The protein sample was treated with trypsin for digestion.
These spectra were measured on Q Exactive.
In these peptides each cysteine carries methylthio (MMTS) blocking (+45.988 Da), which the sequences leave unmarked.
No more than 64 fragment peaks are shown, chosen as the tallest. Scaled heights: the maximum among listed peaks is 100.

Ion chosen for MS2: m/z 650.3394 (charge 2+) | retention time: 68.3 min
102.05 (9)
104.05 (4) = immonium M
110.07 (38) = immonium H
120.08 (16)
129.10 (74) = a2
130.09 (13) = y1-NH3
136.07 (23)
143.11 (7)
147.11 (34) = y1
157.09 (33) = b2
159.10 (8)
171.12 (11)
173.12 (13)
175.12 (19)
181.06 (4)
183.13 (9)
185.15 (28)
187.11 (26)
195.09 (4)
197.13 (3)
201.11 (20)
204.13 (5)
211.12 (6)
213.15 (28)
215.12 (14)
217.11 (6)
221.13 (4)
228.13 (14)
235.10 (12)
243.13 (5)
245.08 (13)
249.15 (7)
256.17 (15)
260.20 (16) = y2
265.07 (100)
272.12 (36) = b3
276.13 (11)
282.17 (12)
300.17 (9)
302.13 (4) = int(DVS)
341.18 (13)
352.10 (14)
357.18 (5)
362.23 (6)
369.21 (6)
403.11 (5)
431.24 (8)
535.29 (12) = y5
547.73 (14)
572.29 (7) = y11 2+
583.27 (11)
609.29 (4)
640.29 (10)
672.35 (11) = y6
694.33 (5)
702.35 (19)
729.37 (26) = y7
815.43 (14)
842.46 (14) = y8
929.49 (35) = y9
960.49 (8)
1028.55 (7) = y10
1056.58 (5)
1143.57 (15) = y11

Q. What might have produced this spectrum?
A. GVDVSLGHGSMLK (99%)

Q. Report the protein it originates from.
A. Translation initiation factor eIF2B subunit epsilon (EIF2B5, A0A8V0ZAC8), residues 334 to 346.